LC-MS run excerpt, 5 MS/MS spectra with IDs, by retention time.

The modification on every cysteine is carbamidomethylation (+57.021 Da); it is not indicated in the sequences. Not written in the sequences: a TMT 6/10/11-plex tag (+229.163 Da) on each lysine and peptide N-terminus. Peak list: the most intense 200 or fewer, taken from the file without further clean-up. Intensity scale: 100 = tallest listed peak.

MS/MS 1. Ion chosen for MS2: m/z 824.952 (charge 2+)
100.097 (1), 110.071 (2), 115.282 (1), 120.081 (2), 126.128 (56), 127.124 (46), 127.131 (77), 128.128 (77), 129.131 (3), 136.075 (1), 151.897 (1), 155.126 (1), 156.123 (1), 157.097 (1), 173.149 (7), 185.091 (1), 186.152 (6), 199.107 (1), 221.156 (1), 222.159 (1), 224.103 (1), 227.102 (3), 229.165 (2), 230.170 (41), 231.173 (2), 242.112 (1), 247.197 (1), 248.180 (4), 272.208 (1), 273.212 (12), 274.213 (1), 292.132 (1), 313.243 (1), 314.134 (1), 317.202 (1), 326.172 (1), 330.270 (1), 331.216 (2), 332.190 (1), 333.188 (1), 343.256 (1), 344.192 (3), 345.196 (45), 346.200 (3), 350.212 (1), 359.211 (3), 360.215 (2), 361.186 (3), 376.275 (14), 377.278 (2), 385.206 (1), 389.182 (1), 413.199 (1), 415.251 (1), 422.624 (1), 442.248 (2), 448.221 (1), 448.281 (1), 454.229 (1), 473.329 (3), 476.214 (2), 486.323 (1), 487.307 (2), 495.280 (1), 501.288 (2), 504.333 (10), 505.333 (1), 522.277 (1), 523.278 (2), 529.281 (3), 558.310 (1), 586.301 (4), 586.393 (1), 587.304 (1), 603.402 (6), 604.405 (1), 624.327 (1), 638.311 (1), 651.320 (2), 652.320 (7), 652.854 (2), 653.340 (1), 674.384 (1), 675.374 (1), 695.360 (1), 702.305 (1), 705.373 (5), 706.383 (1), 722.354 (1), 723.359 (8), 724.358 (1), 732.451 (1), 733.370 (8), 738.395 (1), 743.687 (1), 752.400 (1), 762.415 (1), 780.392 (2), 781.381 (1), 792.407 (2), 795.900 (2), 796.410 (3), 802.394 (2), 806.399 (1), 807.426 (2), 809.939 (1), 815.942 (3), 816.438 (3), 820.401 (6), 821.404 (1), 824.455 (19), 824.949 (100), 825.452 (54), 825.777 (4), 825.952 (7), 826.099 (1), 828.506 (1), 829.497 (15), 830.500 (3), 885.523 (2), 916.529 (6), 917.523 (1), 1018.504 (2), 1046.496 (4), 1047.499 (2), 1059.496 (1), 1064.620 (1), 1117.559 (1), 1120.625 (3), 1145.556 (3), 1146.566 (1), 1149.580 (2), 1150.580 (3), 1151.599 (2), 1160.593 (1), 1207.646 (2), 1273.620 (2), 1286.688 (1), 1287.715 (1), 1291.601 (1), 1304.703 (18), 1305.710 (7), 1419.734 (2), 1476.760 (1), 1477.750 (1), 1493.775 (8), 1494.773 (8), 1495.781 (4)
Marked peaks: 376.275 = y1, 504.333 = y2, 603.402 = y3, 732.451 = y4, 829.497 = y5, 415.251 = y5^2, 916.529 = y6, 1120.625 = y8, 1207.646 = y9, 1304.703 = y10, 652.854 = y10^2, 345.196 = b1, 442.248 = b2, 529.281 = b3, 586.301 = b4, 733.370 = b5, 820.401 = b6, 1046.496 = b8, 1145.556 = b9, 1273.620 = b10, 486.323 = y2-H2O, 487.307 = y2-NH3, 1286.688 = y10-H2O, 802.394 = b6-H2O, 317.202 = a1, 501.288 = a3, 558.310 = a4, 705.373 = a5, 792.407 = a6, 1018.504 = a8, 815.942 = precursor-H2O^2, 824.949 = precursor^2, 157.097 = internal-PS-CO, 185.091 = internal-PS, 199.107 = internal-PE-CO, 224.103 = internal-PSG-H2O, 227.102 = internal-PE, 242.112 = internal-PSG, 314.134 = internal-SPE, 326.172 = internal-PEV, 389.182 = internal-PSGF, 413.199 = internal-SPEV, 454.229 = internal-PEVQ, 476.214 = internal-PSGFS, 120.081 = immonium F, 230.170 = tag ion, 126.128 = reporter ion, 127.124 = reporter ion, 127.131 = reporter ion, 128.128 = reporter ion, 129.131 = reporter ion, 231.173 = tag ion 13C, 346.200 = b1 13C, 377.278 = y1 13C, 505.333 = y2 13C, 587.304 = b4 13C, 604.405 = y3 13C, 816.438 = precursor-H2O^2 13C, 821.404 = b6 13C, 825.452 = precursor^2 13C, 825.952 = precursor^2 13C2, 830.500 = y5 13C, 1047.499 = b8 13C, 1146.566 = b9 13C, 1305.710 = y10 13C
Match: DPSGFSPEVQK
How sure: high

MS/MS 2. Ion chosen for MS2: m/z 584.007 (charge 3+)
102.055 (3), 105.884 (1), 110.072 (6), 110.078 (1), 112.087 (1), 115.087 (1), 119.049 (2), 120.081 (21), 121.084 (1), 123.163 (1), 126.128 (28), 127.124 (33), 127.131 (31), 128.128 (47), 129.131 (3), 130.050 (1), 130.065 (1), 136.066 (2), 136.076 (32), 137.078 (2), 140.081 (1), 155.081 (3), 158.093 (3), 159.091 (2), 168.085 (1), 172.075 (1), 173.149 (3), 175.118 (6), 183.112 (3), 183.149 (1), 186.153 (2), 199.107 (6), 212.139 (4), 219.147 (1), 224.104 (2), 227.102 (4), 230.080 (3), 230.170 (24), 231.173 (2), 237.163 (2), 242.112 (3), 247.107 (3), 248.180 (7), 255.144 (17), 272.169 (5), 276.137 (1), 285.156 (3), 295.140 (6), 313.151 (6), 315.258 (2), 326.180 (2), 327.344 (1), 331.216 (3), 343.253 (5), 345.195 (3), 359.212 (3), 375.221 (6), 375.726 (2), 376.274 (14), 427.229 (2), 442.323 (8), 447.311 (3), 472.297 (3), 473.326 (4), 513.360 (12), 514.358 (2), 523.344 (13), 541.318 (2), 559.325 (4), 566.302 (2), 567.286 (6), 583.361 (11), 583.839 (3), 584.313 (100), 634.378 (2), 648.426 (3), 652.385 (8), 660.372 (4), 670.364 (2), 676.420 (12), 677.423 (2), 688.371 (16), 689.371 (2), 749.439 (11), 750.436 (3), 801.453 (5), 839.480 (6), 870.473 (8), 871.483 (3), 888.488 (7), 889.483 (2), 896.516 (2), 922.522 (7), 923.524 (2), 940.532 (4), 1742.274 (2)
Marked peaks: 376.274 = y1, 523.344 = y2, 652.385 = y3, 749.439 = y4, 375.221 = y4^2, 359.212 = b1, 472.297 = b2, 559.325 = b3, 688.371 = b4, 801.453 = b5, 888.488 = b6, 634.378 = y3-H2O, 541.318 = b3-H2O, 670.364 = b4-H2O, 870.473 = b6-H2O, 331.216 = a1, 660.372 = a4, 102.055 = immonium E, 120.081 = immonium F, 230.170 = tag ion, 126.128 = reporter ion, 127.124 = reporter ion, 127.131 = reporter ion, 128.128 = reporter ion, 129.131 = reporter ion, 121.084 = immonium F 13C, 231.173 = tag ion 13C, 375.726 = y4^2 13C, 689.371 = b4 13C, 750.436 = y4 13C, 871.483 = b6-H2O 13C
Match: ELSELSLPEFK
How sure: high

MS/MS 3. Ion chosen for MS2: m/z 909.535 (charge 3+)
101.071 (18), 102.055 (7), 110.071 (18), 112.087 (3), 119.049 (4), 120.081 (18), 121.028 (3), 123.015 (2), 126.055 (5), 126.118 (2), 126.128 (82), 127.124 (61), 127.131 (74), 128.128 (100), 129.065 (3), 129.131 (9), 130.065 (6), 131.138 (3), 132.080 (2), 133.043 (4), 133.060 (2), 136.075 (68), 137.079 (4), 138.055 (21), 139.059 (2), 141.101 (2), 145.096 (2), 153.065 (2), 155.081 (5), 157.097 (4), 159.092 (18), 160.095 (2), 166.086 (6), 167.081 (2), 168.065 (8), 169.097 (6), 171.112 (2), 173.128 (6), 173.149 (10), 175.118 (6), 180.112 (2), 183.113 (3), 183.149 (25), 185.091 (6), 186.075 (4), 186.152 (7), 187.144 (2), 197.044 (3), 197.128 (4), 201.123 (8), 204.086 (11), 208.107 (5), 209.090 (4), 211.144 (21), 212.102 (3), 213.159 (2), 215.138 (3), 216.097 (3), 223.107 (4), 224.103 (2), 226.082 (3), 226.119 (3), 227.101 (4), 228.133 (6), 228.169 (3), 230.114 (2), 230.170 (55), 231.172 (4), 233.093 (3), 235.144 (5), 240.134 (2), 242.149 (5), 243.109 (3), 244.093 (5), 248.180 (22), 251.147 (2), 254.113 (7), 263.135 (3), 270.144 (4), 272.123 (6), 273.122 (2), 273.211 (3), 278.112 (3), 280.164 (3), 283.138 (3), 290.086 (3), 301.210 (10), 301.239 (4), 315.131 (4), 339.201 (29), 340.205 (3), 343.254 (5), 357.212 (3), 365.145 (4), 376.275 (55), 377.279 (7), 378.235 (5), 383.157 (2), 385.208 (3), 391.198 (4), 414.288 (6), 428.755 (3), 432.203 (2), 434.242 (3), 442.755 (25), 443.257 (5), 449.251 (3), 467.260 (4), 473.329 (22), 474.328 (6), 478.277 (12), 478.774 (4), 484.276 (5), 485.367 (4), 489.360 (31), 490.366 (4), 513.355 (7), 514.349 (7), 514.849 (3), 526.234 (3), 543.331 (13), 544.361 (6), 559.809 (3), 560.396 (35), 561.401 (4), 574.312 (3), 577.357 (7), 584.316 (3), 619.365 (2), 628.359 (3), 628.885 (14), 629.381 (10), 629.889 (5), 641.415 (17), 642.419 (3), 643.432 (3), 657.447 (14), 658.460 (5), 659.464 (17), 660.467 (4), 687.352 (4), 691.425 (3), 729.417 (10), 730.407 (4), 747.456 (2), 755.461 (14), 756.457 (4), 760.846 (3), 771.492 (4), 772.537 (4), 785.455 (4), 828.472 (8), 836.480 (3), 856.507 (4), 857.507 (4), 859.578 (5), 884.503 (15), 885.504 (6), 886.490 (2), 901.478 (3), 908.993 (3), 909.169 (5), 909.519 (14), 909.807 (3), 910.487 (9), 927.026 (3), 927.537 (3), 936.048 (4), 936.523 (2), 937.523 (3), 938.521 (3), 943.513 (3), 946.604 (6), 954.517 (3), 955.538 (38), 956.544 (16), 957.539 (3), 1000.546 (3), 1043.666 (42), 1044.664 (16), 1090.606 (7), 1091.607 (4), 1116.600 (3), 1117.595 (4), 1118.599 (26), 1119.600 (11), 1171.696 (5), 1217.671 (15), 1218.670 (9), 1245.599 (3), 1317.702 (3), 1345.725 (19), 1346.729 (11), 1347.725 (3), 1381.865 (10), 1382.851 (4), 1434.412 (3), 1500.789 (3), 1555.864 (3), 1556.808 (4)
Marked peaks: 376.275 = y1, 489.360 = y2, 560.396 = y3, 659.464 = y4, 772.537 = y5, 859.578 = y6, 946.604 = y7, 1043.666 = y8, 1381.865 = y11, 691.425 = y11^2, 343.254 = b1, 513.355 = b3, 641.415 = b4, 755.461 = b5, 884.503 = b6, 955.538 = b7, 1118.599 = b8, 1217.671 = b9, 1345.725 = b10, 1555.864 = b12, 577.357 = y9-H2O^2, 937.523 = b7-H2O, 485.367 = a3, 856.507 = a6, 1090.606 = a8, 254.113 = internal-PSS-H2O, 272.123 = internal-PSS, 315.131 = internal-NEA, 339.201 = internal-QPI, 385.208 = internal-PSSL, 391.198 = internal-YVQ, 467.260 = internal-QPIQ, 484.276 = internal-PSSLV, 101.071 = immonium Q, 102.055 = immonium E, 136.075 = immonium Y, 230.170 = tag ion, 126.118 = reporter ion, 126.128 = reporter ion, 127.124 = reporter ion, 127.131 = reporter ion, 128.128 = reporter ion, 129.131 = reporter ion, 131.138 = reporter ion, 137.079 = immonium Y 13C, 231.172 = tag ion 13C, 340.205 = internal-QPI 13C, 377.279 = y1 13C, 490.366 = y2 13C, 561.401 = y3 13C, 642.419 = b4 13C, 660.467 = y4 13C, 857.507 = a6 13C, 885.504 = b6 13C, 938.521 = b7-H2O 13C, 956.544 = b7 13C, 1044.664 = y8 13C, 1091.607 = a8 13C, 1119.600 = b8 13C, 1218.670 = b9 13C, 1346.729 = b10 13C, 1347.725 = b10 13C2
Match: IGLQNEAYVQPIQPSSLVALK
How sure: high

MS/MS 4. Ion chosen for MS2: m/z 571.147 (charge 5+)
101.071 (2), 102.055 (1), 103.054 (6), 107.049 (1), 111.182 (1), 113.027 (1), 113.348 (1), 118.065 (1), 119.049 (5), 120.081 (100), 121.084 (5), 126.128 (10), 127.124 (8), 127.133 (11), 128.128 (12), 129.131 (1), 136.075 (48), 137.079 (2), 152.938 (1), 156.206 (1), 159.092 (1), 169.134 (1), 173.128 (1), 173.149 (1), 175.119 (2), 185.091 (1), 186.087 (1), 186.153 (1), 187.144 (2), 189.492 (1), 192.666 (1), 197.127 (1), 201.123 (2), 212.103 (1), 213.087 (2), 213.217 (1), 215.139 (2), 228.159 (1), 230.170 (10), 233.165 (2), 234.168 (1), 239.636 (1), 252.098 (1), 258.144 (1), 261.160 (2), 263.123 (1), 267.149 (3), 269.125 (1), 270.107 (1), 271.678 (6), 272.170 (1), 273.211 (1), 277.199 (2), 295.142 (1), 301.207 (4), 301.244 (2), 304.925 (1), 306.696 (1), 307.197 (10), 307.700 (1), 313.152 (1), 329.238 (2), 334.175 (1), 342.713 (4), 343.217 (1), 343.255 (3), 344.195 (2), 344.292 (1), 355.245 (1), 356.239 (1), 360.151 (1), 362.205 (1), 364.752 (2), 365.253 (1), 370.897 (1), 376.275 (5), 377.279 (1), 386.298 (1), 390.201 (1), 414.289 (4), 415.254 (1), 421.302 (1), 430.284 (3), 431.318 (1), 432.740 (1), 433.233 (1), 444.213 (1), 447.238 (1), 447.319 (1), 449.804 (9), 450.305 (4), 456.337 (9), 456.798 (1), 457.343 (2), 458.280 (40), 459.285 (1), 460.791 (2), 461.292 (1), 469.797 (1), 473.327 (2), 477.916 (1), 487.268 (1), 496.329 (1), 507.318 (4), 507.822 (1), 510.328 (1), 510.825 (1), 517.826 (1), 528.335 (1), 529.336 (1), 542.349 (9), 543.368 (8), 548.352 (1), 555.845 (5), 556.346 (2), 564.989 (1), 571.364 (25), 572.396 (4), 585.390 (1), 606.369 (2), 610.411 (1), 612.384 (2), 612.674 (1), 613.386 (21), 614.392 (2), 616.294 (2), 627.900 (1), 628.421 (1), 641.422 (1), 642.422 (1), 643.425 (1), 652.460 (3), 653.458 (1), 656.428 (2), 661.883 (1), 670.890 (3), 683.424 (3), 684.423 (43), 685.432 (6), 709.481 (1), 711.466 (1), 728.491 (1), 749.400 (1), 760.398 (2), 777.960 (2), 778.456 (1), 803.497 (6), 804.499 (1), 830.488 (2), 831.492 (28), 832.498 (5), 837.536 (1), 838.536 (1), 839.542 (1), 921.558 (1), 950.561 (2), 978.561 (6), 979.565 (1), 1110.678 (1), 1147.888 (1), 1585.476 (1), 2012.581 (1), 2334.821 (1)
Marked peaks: 175.119 = y1, 728.491 = y4, 364.752 = y4^2, 449.804 = y6^2, 507.318 = y7^2, 1110.678 = y8, 555.845 = y8^2, 370.897 = y8^3, 606.369 = y9^2, 670.890 = y10^2, 777.960 = y12^2, 343.255 = b1, 456.337 = b2, 652.460 = b4, 709.481 = b5, 837.536 = b6, 711.466 = y4-NH3, 356.239 = y4-NH3^2, 661.883 = y10-H2O^2, 921.558 = b7-NH3, 270.107 = internal-PDG, 344.195 = internal-FIT-H2O, 362.205 = internal-FIT, 101.071 = immonium Q, 102.055 = immonium E, 120.081 = immonium F, 230.170 = tag ion, 126.128 = reporter ion, 127.124 = reporter ion, 127.133 = reporter ion, 128.128 = reporter ion, 129.131 = reporter ion, 121.084 = immonium F 13C, 365.253 = y4^2 13C, 450.305 = y6^2 13C, 457.343 = b2 13C, 507.822 = y7^2 13C, 556.346 = y8^2 13C, 653.458 = b4 13C, 778.456 = y12^2 13C, 838.536 = b6 13C
Match: LLPVGQTVFITIETPDGIPVKR
How sure: high

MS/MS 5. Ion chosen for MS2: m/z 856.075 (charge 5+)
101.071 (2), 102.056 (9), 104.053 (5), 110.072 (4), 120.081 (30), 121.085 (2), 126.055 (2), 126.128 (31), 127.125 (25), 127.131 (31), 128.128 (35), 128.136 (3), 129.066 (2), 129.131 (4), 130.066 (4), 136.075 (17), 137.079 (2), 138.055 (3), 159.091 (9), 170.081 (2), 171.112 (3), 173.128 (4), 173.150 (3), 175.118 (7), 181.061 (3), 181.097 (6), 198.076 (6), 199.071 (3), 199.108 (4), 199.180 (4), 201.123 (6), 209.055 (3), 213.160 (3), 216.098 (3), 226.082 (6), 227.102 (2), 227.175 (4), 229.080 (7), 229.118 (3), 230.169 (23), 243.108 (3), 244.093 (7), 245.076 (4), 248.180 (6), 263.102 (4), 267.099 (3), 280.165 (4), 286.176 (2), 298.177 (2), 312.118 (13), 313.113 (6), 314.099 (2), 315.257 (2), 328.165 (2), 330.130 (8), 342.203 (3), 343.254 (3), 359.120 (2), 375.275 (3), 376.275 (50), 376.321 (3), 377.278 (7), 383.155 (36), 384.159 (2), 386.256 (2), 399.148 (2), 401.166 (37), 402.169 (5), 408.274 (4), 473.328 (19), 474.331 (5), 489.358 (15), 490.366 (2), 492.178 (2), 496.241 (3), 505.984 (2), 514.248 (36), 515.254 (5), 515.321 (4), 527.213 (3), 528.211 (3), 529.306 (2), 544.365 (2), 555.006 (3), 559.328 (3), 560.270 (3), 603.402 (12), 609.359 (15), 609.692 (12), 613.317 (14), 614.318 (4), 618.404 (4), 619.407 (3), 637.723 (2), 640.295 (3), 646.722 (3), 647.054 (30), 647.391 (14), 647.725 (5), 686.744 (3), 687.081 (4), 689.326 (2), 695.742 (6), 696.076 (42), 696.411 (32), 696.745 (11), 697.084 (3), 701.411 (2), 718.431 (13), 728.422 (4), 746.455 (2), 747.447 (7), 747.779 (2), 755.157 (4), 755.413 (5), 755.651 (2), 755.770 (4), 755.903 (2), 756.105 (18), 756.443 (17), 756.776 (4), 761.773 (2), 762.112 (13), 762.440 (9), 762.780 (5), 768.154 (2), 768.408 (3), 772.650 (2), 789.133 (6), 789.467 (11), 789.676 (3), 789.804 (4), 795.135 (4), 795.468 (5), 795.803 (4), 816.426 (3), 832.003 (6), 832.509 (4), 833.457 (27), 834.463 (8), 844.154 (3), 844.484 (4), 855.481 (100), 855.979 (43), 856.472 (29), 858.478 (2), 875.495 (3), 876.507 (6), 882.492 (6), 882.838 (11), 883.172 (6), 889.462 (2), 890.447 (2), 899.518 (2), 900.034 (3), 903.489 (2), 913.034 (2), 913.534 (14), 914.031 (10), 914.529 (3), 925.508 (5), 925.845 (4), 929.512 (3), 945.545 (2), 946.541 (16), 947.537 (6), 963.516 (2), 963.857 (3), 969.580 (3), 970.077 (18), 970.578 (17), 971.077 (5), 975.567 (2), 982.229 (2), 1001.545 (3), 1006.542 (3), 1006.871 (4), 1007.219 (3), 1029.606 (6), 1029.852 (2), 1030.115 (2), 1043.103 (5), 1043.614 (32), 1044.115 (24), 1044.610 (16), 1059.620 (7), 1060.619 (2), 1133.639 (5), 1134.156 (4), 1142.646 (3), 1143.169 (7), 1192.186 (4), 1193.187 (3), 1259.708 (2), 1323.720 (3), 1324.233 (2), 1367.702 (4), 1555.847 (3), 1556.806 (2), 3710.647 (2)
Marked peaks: 376.275 = y1, 489.358 = y2, 603.402 = y3, 718.431 = y4, 833.457 = y5, 946.541 = y6, 1059.620 = y7, 816.426 = y12^2, 343.254 = b1, 408.274 = b3^2, 515.321 = b5^2, 505.984 = b7^3, 832.003 = b8^2, 555.006 = b8^3, 913.534 = b9^2, 609.359 = b9^3, 970.077 = b10^2, 647.054 = b10^3, 1043.614 = b11^2, 696.076 = b11^3, 728.422 = b12^3, 1142.646 = b13^2, 762.112 = b13^3, 1192.186 = b14^2, 795.135 = b14^3, 844.154 = b15^3, 882.492 = b16^3, 925.508 = b17^3, 963.516 = b18^3, 1006.542 = b19^3, 701.411 = y4-NH3, 929.512 = y6-NH3, 1133.639 = b13-H2O^2, 1134.156 = b13-NH3^2, 315.257 = a1, 171.112 = internal-PT-CO, 173.128 = internal-TV-CO, 181.097 = internal-PT-H2O, 199.108 = internal-PT, 199.180 = internal-LL-CO, 201.123 = internal-TV, 216.098 = internal-EN-CO, 226.082 = internal-EN-H2O, 227.175 = internal-LL, 229.118 = internal-LD, 244.093 = internal-EN, 245.076 = internal-DE, 263.102 = internal-FD, 280.165 = internal-PTV-H2O, 298.177 = internal-PTV, 330.130 = internal-DVD, 342.203 = internal-LLD, 359.120 = internal-DEN, 560.270 = internal-PTVFD, 102.056 = immonium E, 120.081 = immonium F, 136.075 = immonium Y, 230.169 = tag ion, 126.128 = reporter ion, 127.125 = reporter ion, 127.131 = reporter ion, 128.128 = reporter ion, 128.136 = reporter ion, 129.131 = reporter ion, 121.085 = immonium F 13C, 137.079 = immonium Y 13C, 377.278 = y1 13C, 490.366 = y2 13C, 609.692 = b9^3 13C, 647.391 = b10^3 13C, 647.725 = b10^3 13C2, 696.411 = b11^3 13C, 696.745 = b11^3 13C2, 697.084 = b11^3 13C3, 762.440 = b13^3 13C, 762.780 = b13^3 13C2, 795.468 = b14^3 13C, 795.803 = b14^3 13C2, 832.509 = b8^2 13C, 834.463 = y5 13C, 844.484 = b15^3 13C, 914.031 = b9^2 13C, 914.529 = b9^2 13C2, 925.845 = b17^3 13C, 947.537 = y6 13C, 963.857 = b18^3 13C, 970.578 = b10^2 13C, 971.077 = b10^2 13C2, 1006.871 = b19^3 13C, 1044.115 = b11^2 13C, 1044.610 = b11^2 13C2, 1060.619 = y7 13C
Match: LKDVDKEFYLFPTVFDENESLLLDDNIK
How sure: high

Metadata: The sample was prepared from Bos taurus. Recorded for this sample: strain: Holstein; material: blood plasma. The peptides result from digestion with trypsin. Acquisition instrument: Q Exactive Plus.